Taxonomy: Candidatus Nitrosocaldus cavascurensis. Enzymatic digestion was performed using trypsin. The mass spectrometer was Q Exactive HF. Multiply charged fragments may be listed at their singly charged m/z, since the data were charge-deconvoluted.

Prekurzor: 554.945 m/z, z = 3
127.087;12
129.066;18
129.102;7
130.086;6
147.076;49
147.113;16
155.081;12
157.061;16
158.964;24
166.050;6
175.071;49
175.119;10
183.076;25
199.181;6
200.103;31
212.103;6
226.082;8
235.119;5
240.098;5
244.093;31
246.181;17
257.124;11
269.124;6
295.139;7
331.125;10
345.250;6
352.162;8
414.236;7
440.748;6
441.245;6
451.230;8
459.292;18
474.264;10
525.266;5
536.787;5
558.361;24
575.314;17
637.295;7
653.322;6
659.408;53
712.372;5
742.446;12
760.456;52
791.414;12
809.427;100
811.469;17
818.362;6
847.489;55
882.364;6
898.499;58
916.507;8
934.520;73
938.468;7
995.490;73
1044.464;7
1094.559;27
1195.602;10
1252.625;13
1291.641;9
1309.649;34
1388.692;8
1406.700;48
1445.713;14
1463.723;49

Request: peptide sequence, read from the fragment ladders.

At charge 3+, a precursor m/z of 554.945 gives a neutral mass of 1661.813 Da.

Reading from the C-terminal end, the y series starts at water plus a proton (19.018):
y1 175.119: +156.101 = R
y? 474.264: +299.145 = a gap (could be L/I + W, in either order)
y? 575.314: +101.050 = T
y? 712.372: +137.058 = H
y? 809.427: +97.055 = P
y? 938.468: +129.041 = E
y? 995.490: +57.022 = G
y? 1094.559: +99.069 = V
y? 1195.602: +101.043 = T
y? 1252.625: +57.023 = G
y? 1309.649: +57.024 = G
y? 1406.700: +97.051 = P
y? 1463.723: +57.023 = G
Remainder from the last y ion to MH+: 199.10 = a gap (could be A + Q, in either order)

The b ladder begins at 1.007 (a proton) and is read from the N-terminus:
b2 200.103: +199.096 = a gap (could be A + Q, in either order)
b3 257.124: +57.021 = G

Combined: <199.096>GPGGTVGEPHT<299.145>R. These steps give only the mass of each gap.

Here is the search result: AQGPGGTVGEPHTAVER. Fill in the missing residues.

AQ weighs 199.096, for the gap of 199.096.
AVE weighs 299.148, for the gap of 299.145.
Peptide mass: 1661.812 Da (calculated).

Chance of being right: 0.99
Annotated peaks: 809.43 y7, 995.49 y9, 1463.72 y15, 1406.70 y14, 1309.65 y13, 200.10 b2, 1094.56 y10, 183.08 b2-NH3, 575.31 y5, 1445.71 y15-H2O, 1252.63 y12, 127.09 int GP-CO, 791.41 y7-H2O, 155.08 int GP, 257.12 b3, 175.12 y1, 1195.60 y11, 474.26 y4, 1291.64 y13-H2O, 1388.69 y14-H2O, 938.47 y8, 212.10 int GPG, 269.12 int GPGG, 712.37 y6, 240.10 b3-NH3, 235.12 int PH